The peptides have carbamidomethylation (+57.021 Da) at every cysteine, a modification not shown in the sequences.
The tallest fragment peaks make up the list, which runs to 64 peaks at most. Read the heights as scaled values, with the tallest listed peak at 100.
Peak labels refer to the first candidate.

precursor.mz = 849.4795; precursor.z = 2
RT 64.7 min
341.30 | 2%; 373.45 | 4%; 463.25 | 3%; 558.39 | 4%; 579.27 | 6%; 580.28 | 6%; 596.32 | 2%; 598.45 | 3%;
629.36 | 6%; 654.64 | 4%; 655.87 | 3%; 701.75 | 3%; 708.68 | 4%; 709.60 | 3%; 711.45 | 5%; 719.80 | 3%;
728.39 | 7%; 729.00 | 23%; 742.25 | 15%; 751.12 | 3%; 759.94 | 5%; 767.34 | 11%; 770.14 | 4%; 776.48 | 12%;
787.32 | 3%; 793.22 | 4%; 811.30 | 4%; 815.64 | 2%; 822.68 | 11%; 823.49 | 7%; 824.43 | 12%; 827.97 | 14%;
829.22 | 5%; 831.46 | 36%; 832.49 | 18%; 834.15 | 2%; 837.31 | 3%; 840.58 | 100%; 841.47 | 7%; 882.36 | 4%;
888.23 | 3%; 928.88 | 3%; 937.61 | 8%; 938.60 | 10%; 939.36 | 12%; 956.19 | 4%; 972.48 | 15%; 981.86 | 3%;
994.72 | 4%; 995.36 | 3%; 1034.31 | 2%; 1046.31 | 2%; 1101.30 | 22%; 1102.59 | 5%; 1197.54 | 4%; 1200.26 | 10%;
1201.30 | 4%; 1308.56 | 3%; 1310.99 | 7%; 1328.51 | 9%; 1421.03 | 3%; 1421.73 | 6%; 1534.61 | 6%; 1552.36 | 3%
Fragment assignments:
parent-H2O^2+	840.58
y12^2+	729.00
y9	1101.30
y6	742.25
y8	972.48
b8-NH3	939.36
b13^2+ or y13-H2O^2+	776.48
b13-H2O^2+	767.34
y10	1200.26
y11	1328.51
b13-NH3	1534.61
b5-H2O	579.27
y5	629.36
b10	1197.54
y10 iso1	1201.30
b8	956.19
b11-NH3	1308.56
Best candidate: QIKQVEDDIQQLLK
Confidence in the match: 0.99
Modifications: none
Formula: C74H128N20O25
Precursor error: +5.0 ppm
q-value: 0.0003
Neutral mass: 1696.944 Da
Order not fixed by the main ion series: Q1-I2, Q11-K14

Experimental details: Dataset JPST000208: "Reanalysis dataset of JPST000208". The sample is from Homo sapiens. Recorded for this sample: material: cultured cells; health: colorectal cancer; mixed cell lines: SW480 (non-metastatic) and SW620 (metastatic). The digestion used trypsin. Spectrometer: LTQ Orbitrap Velos. MS2 resolution: low (0.5 m/z tolerance).